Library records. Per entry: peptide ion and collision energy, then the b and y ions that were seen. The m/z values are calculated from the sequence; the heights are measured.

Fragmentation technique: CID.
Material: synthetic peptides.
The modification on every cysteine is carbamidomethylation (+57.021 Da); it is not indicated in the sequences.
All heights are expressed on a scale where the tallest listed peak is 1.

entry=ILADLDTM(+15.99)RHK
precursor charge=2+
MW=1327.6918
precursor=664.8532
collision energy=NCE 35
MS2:
227.175|0.24 b(2)
284.172|0.12 y(2)
413.239|0.47 b(4)
440.273|0.18 y(3)
458.737|0.29 y(7) 2+
516.251|0.18 y(8) 2+
523.271|0.12 b(9) 2+
526.324|0.12 b(5)
551.769|0.76 y(9) 2+
587.308|0.12 y(4)
591.800|0.47 b(10) 2+
608.311|0.24 y(10) 2+
641.350|0.65 b(6)
688.356|1.00 y(5)
803.383|0.35 y(6)
916.467|0.47 y(7)
1031.494|0.18 y(8)
1045.535|0.24 b(9)
1102.531|0.41 y(9)
1182.594|0.24 b(10)

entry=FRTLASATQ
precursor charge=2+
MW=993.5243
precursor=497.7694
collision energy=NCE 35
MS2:
147.076|0.14 y(1)
248.124|0.27 y(2)
304.177|0.06 b(2)
319.161|0.10 y(3)
374.211|0.04 b(7) 2+
405.224|0.12 b(3)
406.193|0.22 y(4)
424.735|0.20 b(8) 2+
477.230|0.12 y(5)
518.309|0.12 b(4)
589.346|0.41 b(5)
590.314|0.16 y(6)
676.378|0.22 b(6)
691.362|0.08 y(7)
747.415|0.57 b(7)
847.463|0.04 y(8)
848.462|1.00 b(8)

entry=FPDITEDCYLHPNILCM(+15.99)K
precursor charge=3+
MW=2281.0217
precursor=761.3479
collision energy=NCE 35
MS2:
245.128|0.03 b(2)
360.155|0.11 b(3)
446.225|0.09 y(7) 2+
454.179|0.03 y(3)
473.239|0.05 b(4)
514.754|0.08 y(8) 2+
567.263|0.03 y(4)
574.287|0.03 b(5)
652.828|0.03 y(10) 2+
680.347|0.04 y(5)
696.300|0.16 b(11) 2+
703.330|0.05 b(6)
732.843|0.28 y(11) 2+
744.827|0.12 b(12) 2+
790.357|0.16 y(12) 2+
794.390|0.01 y(6)
801.848|0.03 b(13) 2+
818.357|0.08 b(7)
854.878|0.24 y(13) 2+
858.390|0.04 b(14) 2+
891.443|0.35 y(7)
905.402|1.00 y(14) 2+
914.932|0.03 b(15) 2+
961.944|0.35 y(15) 2+
978.387|0.04 b(8)
994.948|0.03 b(16) 2+
1019.458|0.61 y(16) 2+
1028.502|0.11 y(8)
1067.984|0.16 y(17) 2+
1068.465|0.03 b(17) 2+
1141.586|0.04 y(9)
1254.535|0.07 b(10)
1391.594|0.03 b(11)

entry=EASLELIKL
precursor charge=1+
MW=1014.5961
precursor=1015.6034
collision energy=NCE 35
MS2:
373.281|0.11 y(3)
401.203|0.07 b(4)
486.365|0.27 y(4)
530.246|0.20 b(5)
615.408|0.28 y(5)
643.330|1.00 b(6)
728.492|0.43 y(6)
756.414|0.87 b(7)
815.524|0.13 y(7)
884.509|0.49 b(8)
886.561|0.08 y(8)

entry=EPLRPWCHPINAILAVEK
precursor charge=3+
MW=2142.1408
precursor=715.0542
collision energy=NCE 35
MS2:
227.103|0.05 b(2)
276.155|0.07 y(2)
340.187|0.03 b(3)
372.237|0.01 y(7) 2+
375.224|0.03 y(3)
390.214|0.02 b(6) 2+
429.258|0.02 y(8) 2+
446.261|0.07 y(4)
470.229|0.09 b(7) 2+
485.800|0.08 y(9) 2+
496.288|0.06 b(4)
534.327|0.55 y(10) 2+
538.758|0.17 b(8) 2+
559.345|0.09 y(5)
587.285|0.21 b(9) 2+
593.341|0.07 b(5)
602.856|0.22 y(11) 2+
643.827|0.17 b(10) 2+
672.429|1.00 y(6)
682.871|0.39 y(12) 2+
700.848|0.38 b(11) 2+
736.367|0.13 b(12) 2+
743.466|0.17 y(7)
775.911|0.03 y(13) 2+
779.420|0.13 b(6)
792.909|0.14 b(13) 2+
824.437|0.23 y(14) 2+
849.451|0.29 b(14) 2+
857.509|0.51 y(8)
884.969|0.33 b(15) 2+
902.488|0.07 y(15) 2+
934.504|0.23 b(16) 2+
939.451|0.09 b(7)
959.030|0.14 y(16) 2+
970.593|0.14 y(9)
999.025|0.16 b(17) 2+
1007.556|0.09 y(17) 2+
1067.646|0.43 y(10)
1076.509|0.30 b(8)
1173.562|0.01 b(9)
1204.705|0.02 y(11)

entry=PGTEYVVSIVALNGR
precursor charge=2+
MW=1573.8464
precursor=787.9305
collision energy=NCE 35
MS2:
232.140|0.04 y(2)
256.129|0.03 b(3)
346.183|0.09 y(3)
371.732|0.02 y(7) 2+
385.172|0.13 b(4)
415.248|0.01 y(8) 2+
459.267|0.15 y(4)
464.782|0.01 y(9) 2+
514.317|0.01 y(10) 2+
530.305|0.40 y(5)
548.235|0.31 b(5)
595.848|0.02 y(11) 2+
629.373|0.61 y(6)
647.304|0.30 b(6)
660.370|0.03 y(12) 2+
710.893|0.03 y(13) 2+
739.404|0.04 y(14) 2+
742.457|0.24 y(7)
746.372|0.34 b(7)
829.489|0.85 y(8)
833.404|0.11 b(8)
928.557|1.00 y(9)
946.488|0.06 b(9)
1027.626|0.43 y(10)
1045.556|0.17 b(10)
1116.594|0.10 b(11)
1190.689|0.22 y(11)
1229.678|0.08 b(12)
1319.732|0.04 y(12)
1343.721|0.02 b(13)
1400.742|0.09 b(14)
1420.779|0.01 y(13)
1477.801|0.02 y(14)

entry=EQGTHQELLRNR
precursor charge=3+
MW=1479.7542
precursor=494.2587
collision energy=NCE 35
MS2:
336.219|0.29 y(5) 2+
464.770|0.14 y(7) 2+
533.299|0.29 y(8) 2+
612.334|1.00 y(10) 2+

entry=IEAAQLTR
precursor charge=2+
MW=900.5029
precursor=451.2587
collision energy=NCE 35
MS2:
175.119|0.03 y(1)
243.134|0.40 b(2)
276.167|0.06 y(2)
314.171|0.09 b(3)
330.195|0.02 y(6) 2+
385.208|0.05 b(4)
389.251|0.08 y(3)
394.717|0.02 y(7) 2+
513.267|0.03 b(5)
517.309|0.12 y(4)
588.346|0.14 y(5)
626.351|0.03 b(6)
659.383|1.00 y(6)
727.398|0.02 b(7)
788.426|0.07 y(7)

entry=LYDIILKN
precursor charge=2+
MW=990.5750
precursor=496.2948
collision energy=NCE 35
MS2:
244.166|0.02 y(4) 2+
261.156|0.12 y(2)
277.155|0.41 b(2)
358.221|0.02 y(6) 2+
374.240|0.14 y(3)
392.182|0.16 b(3)
430.268|0.05 b(7) 2+
439.753|0.04 y(7) 2+
487.324|1.00 y(4)
505.266|0.05 b(4)
600.408|0.13 y(5)
618.350|0.15 b(5)
715.435|0.42 y(6)
731.434|0.23 b(6)
859.529|0.30 b(7)
878.498|0.05 y(7)

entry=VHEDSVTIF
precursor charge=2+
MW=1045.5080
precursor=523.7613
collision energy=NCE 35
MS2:
166.086|0.30 y(1)
279.170|0.20 y(2)
380.218|0.09 y(3)
384.680|0.04 b(7) 2+
441.222|0.59 b(8) 2+
667.305|0.22 b(6)
768.352|0.52 b(7)
881.436|1.00 b(8)

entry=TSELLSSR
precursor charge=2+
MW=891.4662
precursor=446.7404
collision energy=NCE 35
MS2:
175.119|0.06 y(1)
189.087|0.29 b(2)
231.637|0.01 y(4) 2+
262.151|0.21 y(2)
318.130|0.20 b(3)
349.183|1.00 y(3)
352.701|0.09 y(6) 2+
396.217|0.05 y(7) 2+
431.214|0.53 b(4)
462.267|0.87 y(4)
544.298|0.42 b(5)
575.351|0.58 y(5)
631.330|0.07 b(6)
704.394|0.83 y(6)
718.362|0.02 b(7)
791.426|0.05 y(7)

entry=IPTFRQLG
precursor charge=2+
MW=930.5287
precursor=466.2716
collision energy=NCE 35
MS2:
211.144|0.05 b(2)
361.203|0.04 y(6) 2+
372.214|0.07 b(6) 2+
409.730|1.00 y(7) 2+
428.756|0.10 b(7) 2+
473.283|0.03 y(4)
620.352|0.06 y(5)
721.399|0.18 y(6)
743.420|0.02 b(6)
818.452|0.11 y(7)

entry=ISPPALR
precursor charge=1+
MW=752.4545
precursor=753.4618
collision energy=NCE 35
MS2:
288.203|0.03 y(2)
298.176|0.04 b(3)
359.240|0.01 y(3)
395.229|0.03 b(4)
456.293|0.11 y(4)
466.266|0.16 b(5)
553.346|1.00 y(5)
579.350|0.16 b(6)
640.378|0.11 y(6)

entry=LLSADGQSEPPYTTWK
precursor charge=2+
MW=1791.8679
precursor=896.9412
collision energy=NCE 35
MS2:
314.207|0.03 b(3)
333.192|0.15 y(2)
385.245|0.03 b(4)
434.240|0.25 y(3)
500.271|0.21 b(5)
511.253|0.01 y(8) 2+
535.287|0.51 y(4)
554.769|0.14 y(9) 2+
557.293|0.03 b(6)
685.352|0.25 b(7)
698.351|0.19 y(5)
704.823|0.01 y(12) 2+
740.341|0.05 y(13) 2+
772.384|0.23 b(8)
783.857|0.52 y(14) 2+
795.404|0.29 y(6)
840.399|0.04 y(15) 2+
892.456|0.14 y(7)
901.426|0.03 b(9)
998.479|0.05 b(10)
1021.499|0.53 y(8)
1108.531|1.00 y(9)
1236.589|0.12 y(10)
1258.595|0.34 b(12)
1293.611|0.45 y(11)
1359.643|0.19 b(13)
1408.638|0.19 y(12)
1460.690|0.10 b(14)
1479.675|0.04 y(13)
1566.707|0.08 y(14)
1646.770|0.05 b(15)